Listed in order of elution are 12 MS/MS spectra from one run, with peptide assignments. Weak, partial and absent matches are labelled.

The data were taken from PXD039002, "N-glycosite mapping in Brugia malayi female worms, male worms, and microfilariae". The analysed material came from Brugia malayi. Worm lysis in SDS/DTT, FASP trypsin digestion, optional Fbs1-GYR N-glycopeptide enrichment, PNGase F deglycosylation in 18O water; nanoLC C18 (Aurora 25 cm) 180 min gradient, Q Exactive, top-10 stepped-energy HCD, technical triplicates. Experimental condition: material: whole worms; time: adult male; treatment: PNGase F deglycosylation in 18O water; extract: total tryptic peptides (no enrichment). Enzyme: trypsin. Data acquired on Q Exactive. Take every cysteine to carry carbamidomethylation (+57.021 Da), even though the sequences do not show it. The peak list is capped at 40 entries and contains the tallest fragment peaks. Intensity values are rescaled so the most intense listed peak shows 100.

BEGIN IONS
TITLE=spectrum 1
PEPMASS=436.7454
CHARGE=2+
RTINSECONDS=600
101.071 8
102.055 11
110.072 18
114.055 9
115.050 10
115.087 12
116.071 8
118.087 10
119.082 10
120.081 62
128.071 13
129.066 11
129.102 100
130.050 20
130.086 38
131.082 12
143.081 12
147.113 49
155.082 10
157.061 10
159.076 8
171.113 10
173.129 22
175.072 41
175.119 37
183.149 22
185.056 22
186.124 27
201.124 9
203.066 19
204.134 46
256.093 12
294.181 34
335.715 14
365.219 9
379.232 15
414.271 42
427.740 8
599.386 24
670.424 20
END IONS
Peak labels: y1 +K (147.113), y2 +G (204.134), y4 +PI (414.271), y6 +GK (599.386), y7 +A (670.424), y7^2+ (335.715), y8^2+ +S (379.232), b2 +DS (203.066), y1-H2O (129.102), y1-NH3 (130.086), y2-H2O (186.124), b2-H2O (185.056), b3-H2O (256.093), a2 (175.072), precursor-H2O^2+ (427.740)
Suggested sequence: DSAGKPIGK
Estimated probability: 0.99
Runners-up: none in contention

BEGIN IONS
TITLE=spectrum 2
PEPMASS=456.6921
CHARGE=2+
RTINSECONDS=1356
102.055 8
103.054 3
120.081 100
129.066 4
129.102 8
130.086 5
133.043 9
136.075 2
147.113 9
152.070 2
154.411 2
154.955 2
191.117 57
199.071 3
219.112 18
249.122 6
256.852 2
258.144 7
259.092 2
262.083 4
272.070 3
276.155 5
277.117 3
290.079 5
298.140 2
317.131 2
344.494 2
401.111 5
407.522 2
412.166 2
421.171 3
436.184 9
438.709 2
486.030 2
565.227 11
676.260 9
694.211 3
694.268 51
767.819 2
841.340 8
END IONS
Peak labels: y1 +K (147.113), y2 +E (276.155), y3 +C (436.184), y4 +E (565.227), y5 +E (694.268), y6 +F (841.340), y6^2+ (421.171), b2 +AF (219.112), y1-H2O (129.102), y1-NH3 (130.086), y2-H2O (258.144), y5-H2O (676.260), y6-H2O^2+ (412.166), a2 (191.117), int FE-CO (249.122), int EE (259.092), int EC-CO (262.083), int EC-H2O (272.070), int FE (277.117), int EC (290.079), imm E (102.055), imm F (120.081), imm C(cam) (133.043)
Suggested sequence: AFEECEK
Estimated probability: 0.99
Runners-up: none in contention

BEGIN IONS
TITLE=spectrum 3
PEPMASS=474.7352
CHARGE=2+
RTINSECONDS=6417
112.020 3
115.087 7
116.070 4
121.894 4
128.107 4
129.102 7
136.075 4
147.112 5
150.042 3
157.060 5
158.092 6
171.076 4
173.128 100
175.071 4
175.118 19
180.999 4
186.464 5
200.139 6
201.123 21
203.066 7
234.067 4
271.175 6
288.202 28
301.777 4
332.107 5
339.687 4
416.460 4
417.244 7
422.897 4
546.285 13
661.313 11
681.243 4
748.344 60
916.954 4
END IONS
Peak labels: y1 +R (175.118), y2 +I (288.202), y3 +E (417.244), y4 +E (546.285), y5 +D (661.313), y6 +S (748.344), b2 +SL (201.123), y1-NH3 (158.092), y2-NH3 (271.175), a2 (173.128), int SD-CO (175.071), int SD (203.066), int SDE (332.107)
Suggested sequence: SLSDEEIR
Estimated probability: 0.99
Runners-up: none in contention

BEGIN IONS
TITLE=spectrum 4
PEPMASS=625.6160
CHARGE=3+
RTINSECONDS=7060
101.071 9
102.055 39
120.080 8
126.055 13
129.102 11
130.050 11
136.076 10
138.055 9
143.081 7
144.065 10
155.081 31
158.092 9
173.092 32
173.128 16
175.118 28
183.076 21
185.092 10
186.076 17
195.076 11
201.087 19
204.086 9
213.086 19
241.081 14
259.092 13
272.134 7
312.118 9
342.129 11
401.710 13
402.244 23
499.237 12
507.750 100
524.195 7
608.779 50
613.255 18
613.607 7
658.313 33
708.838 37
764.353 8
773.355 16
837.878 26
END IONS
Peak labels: y1 +R (175.118), y3 +IN (402.244), y6^2+ +RED (401.710), y8^2+ +PD (507.750), y10^2+ +SD (608.779), y11^2+ +V (658.313), y12^2+ +T (708.838), y13^2+ +E (773.355), y14^2+ +E (837.878), b2 +EA (201.087), y1-NH3 (158.092), y2-NH3 (272.134), y8-NH3^2+ (499.237), y13-H2O^2+ (764.353), b2-H2O (183.076), b3-H2O (312.118), a1 (102.055), a2 (173.092), int DP-CO (185.092), int DP (213.086), int EE-H2O (241.081), int EE (259.092), int PDRED (613.255)
Suggested sequence: EAEETVSDPDREDINR
Estimated probability: 0.99
Runners-up: none in contention

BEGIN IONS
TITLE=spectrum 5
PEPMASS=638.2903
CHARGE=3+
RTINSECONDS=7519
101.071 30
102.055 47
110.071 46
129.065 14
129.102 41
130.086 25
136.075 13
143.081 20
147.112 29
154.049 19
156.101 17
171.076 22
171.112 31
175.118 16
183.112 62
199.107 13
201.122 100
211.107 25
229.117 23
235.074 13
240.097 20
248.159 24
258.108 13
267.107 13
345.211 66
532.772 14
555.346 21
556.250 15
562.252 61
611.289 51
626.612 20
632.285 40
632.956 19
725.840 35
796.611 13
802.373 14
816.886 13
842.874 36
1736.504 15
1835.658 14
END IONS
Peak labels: y1 +K (147.112), y2 +T (248.159), y3 +P (345.211), y5 +PI (555.346), y9^2+ (532.772), y12^2+ +EQE (725.840), y14^2+ +SM[Oxidation] (842.874), y14^3+ (562.252), b2 +EV (229.117), y1-H2O (129.102), y1-NH3 (130.086), b2-H2O (211.107), a1 (102.055), a2 (201.122), precursor-H2O^3+ (632.285), int PT-CO (171.112), int PT (199.107), int SM[Oxidation] (235.074), int EQ-H2O (240.097), int EQ (258.108), int EH (267.107), imm Q (101.071), imm H (110.071)
Suggested sequence: EVSM[Oxidation]EQENEHEPIPTK
Estimated probability: 0.90
Runners-up: none in contention

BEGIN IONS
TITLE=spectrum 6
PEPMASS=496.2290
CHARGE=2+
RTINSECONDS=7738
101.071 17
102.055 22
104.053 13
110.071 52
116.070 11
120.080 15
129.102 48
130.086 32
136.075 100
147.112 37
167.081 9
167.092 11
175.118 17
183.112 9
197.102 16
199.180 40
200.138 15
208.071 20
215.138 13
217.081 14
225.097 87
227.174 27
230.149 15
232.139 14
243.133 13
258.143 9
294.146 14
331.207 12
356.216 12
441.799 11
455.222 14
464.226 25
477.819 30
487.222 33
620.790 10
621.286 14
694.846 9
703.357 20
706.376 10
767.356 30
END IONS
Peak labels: y1 +K (147.112), y2 +M[Oxidation] (294.146), y7 (767.356), b2 +SH (225.097), y1-H2O (129.102), y1-NH3 (130.086), y2-CH4SO (230.149), a2 (197.102), precursor-H2O^2+ (487.222), imm M (104.053), imm H (110.071)
Suggested sequence: SHSTDGLM[Oxidation]K
Estimated probability: 0.90
Runners-up: none in contention

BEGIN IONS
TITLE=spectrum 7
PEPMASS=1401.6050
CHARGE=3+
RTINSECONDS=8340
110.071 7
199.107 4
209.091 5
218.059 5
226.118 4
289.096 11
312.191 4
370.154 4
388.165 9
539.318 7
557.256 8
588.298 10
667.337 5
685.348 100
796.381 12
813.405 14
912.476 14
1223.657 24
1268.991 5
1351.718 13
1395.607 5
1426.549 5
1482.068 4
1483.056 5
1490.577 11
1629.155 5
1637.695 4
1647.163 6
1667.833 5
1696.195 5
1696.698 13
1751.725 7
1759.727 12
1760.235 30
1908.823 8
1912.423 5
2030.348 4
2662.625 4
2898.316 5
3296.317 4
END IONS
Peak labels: y5 (588.298), y6 +P (685.348), y7 +Q (813.405), y8 +V (912.476), y11 +PTI (1223.657), y12 +Q (1351.718), y15 +GCV (1667.833), b2 +QC (289.096), b3 +V (388.165), b25^2+ (1426.549), b26^2+ +Q (1490.577), b31^2+ (1759.727), y6-H2O (667.337), y7-NH3 (796.381), b3-H2O (370.154), b26-NH3^2+ (1482.068), precursor-H2O^3+ (1395.607), int PT (199.107), int GC (218.059), int QP (226.118), int PTI (312.191), int PTIVQ (539.318), imm H (110.071), b31^2+ isotope (1760.235)
Suggested sequence: QCVPLSFHCDGTNDCQDGSDEIGCVQPTIVQPPETNK
Estimated probability: 0.90
Runners-up: none in contention

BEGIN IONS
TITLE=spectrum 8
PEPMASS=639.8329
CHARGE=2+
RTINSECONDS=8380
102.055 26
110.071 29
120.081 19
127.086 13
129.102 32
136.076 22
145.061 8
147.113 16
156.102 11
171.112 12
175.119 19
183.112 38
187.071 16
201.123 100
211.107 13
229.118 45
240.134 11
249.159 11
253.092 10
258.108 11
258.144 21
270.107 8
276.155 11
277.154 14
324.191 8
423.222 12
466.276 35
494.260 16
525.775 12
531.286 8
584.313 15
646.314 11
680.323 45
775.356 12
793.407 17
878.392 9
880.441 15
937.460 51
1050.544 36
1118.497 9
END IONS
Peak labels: y1 +K (147.113), y2 +E (276.155), y3 +F (423.222), y4 +A (494.260), y6 +GE (680.323), y7 +L (793.407), y8 +S (880.441), y9 +G (937.460), y10 +L (1050.544), y10^2+ (525.775), b2 +EV (229.118), y1-H2O (129.102), y2-H2O (258.144), b2-H2O (211.107), b3-H2O (324.191), a1 (102.055), a2 (201.123), int GS (145.061), int LG (171.112), int GE (187.071), int GEA (258.108), imm F (120.081)
Suggested sequence: EVLGSLGEAFEK
Estimated probability: 0.99
Runners-up: none in contention

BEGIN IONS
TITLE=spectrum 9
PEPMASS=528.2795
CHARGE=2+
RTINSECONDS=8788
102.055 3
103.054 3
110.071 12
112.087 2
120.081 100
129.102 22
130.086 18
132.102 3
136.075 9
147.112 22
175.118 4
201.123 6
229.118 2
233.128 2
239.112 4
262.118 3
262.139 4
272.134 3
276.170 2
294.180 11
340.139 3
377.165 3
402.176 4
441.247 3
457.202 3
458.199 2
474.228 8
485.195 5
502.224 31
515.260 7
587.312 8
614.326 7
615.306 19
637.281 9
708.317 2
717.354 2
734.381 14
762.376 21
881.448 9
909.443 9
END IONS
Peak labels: y1 +K (147.112), y2 +F (294.180), y3 +F (441.247), b2 +RD (272.134), b4 +TE (502.224), b5 +I (615.306), b6 +F (762.376), b7 +F (909.443), y1-H2O (129.102), y1-NH3 (130.086), y2-H2O (276.170), b4-NH3 (485.195), a4 (474.228), a5 (587.312), a6 (734.381), a7 (881.448), imm E (102.055), imm R-NH3 (112.087), imm F (120.081)
Suggested sequence: RDTEIFFK
Estimated probability: 0.99
Runners-up: none in contention

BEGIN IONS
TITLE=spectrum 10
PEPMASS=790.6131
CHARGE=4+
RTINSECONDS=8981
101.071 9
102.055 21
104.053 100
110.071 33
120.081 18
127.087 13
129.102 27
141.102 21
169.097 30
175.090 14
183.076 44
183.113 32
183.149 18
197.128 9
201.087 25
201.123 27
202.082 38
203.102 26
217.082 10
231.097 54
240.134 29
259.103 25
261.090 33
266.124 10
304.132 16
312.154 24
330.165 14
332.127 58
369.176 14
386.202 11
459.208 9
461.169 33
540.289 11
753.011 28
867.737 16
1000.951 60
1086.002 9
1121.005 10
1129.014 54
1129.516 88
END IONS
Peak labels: y4 (540.289), y19^2+ (1129.014), y19^3+ (753.011), b2 +[Acetyl]-SA (201.087), b3 +M (332.127), b4 +E (461.169), y1-H2O (129.102), y3-NH3 (386.202), b2-H2O (183.076), a1 (102.055), a3 (304.132), int PA-CO (141.102), int PA (169.097), int VT-H2O (183.113), int VT (201.123), int TE-CO (203.102), int ES (217.082), int TE (231.097), int PAA (240.134), int ME (261.090), int HQ (266.124), int EVT-H2O (312.154), int EVT (330.165), int PAAE (369.176), int EVTE (459.208), imm Q (101.071), imm M (104.053), imm H (110.071), y19^2+ isotope (1129.516)
Suggested sequence: [Acetyl]-SAMEVTEIPAAESEQMKEQVEEMHQQK
Estimated probability: 0.60
Runners-up: other 0.40

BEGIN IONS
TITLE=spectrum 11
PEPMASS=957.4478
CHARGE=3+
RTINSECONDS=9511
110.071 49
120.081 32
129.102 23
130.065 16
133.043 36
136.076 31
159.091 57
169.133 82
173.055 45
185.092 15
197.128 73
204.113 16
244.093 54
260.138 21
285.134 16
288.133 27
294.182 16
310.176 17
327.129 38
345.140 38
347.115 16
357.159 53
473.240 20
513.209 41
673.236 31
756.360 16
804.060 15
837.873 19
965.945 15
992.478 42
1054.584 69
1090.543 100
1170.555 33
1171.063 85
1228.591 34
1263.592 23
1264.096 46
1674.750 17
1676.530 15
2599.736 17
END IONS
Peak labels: y2 +YK (310.176), y3 +Y (473.240), y10 (1228.591), y14 (1674.750), y14^2+ (837.873), y17^2+ +PVI (992.478), y19^2+ +PV (1090.543), y20^2+ +C (1170.555), y21^2+ +W (1263.592), b2 +DG (173.055), b3 +A (244.093), b4 +T (345.140), y1-H2O (129.102), b4-H2O (327.129), b5-H2O (513.209), b6-H2O (673.236), int PV-CO (169.133), int PS (185.092), int PV (197.128), int TW-CO (260.138), int FH (285.134), int TW (288.133), int PVP (294.182), int WC (347.115), int CPV (357.159), imm H (110.071), imm F (120.081), imm C(cam) (133.043), imm Y (136.076), imm W (159.091), y20^2+ isotope (1171.063), y21^2+ isotope (1264.096)
Suggested sequence: DGATWCPVPVIGTQCPSSSIFHYYK
Estimated probability: 0.90
Runners-up: none in contention

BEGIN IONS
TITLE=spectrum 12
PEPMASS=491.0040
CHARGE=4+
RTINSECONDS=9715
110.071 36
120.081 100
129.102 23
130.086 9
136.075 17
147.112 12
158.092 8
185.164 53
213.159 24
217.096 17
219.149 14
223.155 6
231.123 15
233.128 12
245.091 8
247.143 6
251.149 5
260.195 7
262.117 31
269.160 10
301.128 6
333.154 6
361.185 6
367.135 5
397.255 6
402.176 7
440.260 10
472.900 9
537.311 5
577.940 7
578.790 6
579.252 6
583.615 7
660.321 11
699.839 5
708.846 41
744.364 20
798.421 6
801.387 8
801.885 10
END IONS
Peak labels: y1 +K (147.112), y2 +I (260.195), y3 +H (397.255), y6 +HTY (798.421), y9^2+ +DDK (578.790), y10^2+ +Y (660.321), y11^2+ +P (708.846), y11^3+ (472.900), y12^2+ +A (744.364), y13^2+ +N (801.387), y14^3+ +F (583.615), b2 +IV (213.159), y1-H2O (129.102), y1-NH3 (130.086), y11-H2O^2+ (699.839), a2 (185.164), int VF-CO (219.149), int HI-CO (223.155), int VF (247.143), int HI (251.149), int FN (262.117), int YH (301.128), int FNA (333.154), int VFN (361.185), int HTY (402.176), imm H (110.071), imm F (120.081), imm Y (136.075), y13^2+ isotope (801.885)
Suggested sequence: IVFNAPYDDKHTYHIK
Estimated probability: 0.99
Runners-up: none in contention